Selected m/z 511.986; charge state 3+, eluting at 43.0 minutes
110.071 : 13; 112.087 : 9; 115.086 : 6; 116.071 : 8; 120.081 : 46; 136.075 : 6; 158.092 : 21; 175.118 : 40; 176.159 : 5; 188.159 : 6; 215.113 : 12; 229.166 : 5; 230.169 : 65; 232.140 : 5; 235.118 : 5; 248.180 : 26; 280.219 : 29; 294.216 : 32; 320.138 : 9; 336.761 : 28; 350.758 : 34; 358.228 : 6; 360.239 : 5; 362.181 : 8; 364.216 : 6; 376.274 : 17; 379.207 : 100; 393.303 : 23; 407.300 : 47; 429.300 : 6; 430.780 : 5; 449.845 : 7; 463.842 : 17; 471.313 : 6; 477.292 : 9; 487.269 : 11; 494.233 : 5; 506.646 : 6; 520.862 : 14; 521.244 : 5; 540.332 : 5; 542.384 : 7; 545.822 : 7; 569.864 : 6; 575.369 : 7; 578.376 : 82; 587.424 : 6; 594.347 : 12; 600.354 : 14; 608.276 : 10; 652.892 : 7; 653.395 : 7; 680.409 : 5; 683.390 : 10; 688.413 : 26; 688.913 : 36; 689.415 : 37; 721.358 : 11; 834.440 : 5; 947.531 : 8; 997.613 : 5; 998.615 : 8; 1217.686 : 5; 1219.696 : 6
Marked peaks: {"y1": 175.118, "y2": 232.140, "y3": 379.207, "y4": 494.233, "y5": 608.276, "y6": 721.358, "y7": 834.440, "y8": 947.531, "b1": 587.424, "b1^2+": 294.216, "b2^2+": 350.758, "b3^2+": 407.300, "b4^2+": 463.842, "b5^2+": 520.862, "b6^2+": 578.376, "y1-NH3": 158.092, "y2-NH3": 215.113, "y3-NH3": 362.181, "b6-NH3^2+": 569.864, "imm R-NH3": 112.087, "imm F": 120.081, "cleaved tag": 230.169}
First choice: (tmt)-K(tmt)LLINDFGR (0.99)
Modifications: a TMT 6/10/11-plex tag on the N-terminus and a TMT 6/10/11-plex tag on K1
Organism: Mus musculus
Measured neutral mass: 1532.936 Da
Residues whose order the peaks leave open: none

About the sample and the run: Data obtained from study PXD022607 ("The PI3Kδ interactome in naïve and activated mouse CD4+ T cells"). Species of origin: Mus musculus. Sample conditions: material: CD4+ T cell blasts; extract: streptavidin affinity purification; mixed: p110δ-AviTag vs control pull-down, unstimulated vs TCR-stimulated. Enzyme: trypsin. Mass spectrometer: Q Exactive Plus. Fragmentation method: HCD.